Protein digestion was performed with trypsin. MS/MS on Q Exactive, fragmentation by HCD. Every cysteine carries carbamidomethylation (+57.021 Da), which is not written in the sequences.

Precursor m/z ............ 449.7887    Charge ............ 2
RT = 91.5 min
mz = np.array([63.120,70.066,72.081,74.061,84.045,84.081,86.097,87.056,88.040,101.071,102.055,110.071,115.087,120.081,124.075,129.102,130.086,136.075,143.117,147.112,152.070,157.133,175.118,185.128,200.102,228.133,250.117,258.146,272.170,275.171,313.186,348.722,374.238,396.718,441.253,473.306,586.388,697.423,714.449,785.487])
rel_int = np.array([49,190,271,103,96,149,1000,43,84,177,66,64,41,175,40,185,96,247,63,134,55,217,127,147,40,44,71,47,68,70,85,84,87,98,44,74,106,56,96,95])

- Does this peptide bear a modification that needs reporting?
  No, nothing to report.

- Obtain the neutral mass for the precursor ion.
  In daltons, 897.563, from (m/z − 1.00728) × 2.

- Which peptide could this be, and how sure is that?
    IAQLVVQK - 0.99

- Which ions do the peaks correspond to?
  72.081 -> immonium V, 84.045 -> immonium Q-NH3, 84.081 -> immonium K-NH3, 86.097 -> immonium L/I, 101.071 -> immonium Q, 129.102 -> y1-H2O+, 130.086 -> y1-NH3+, 147.112 -> y1+, 157.133 -> a2+, 185.128 -> b2+, 200.102 -> internal-AQ, 228.133 -> internal-VQ, 258.146 -> y2-NH3+, 275.171 -> y2+, 313.186 -> b3+, 374.238 -> y3+, 473.306 -> y4+, 586.388 -> y5+, 697.423 -> y6-NH3+, 714.449 -> y6+, 785.487 -> y7+

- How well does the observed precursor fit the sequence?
  Against the calculated m/z of 449.7897, the error is -2.1 ppm.

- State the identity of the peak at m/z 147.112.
  The peak at m/z 147.112 comes from y1+, that is, the last residue (K), charge 1+.

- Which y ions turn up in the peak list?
  y1, y2, y3, y4, y5, y6 and y7.

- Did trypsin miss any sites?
  There are none.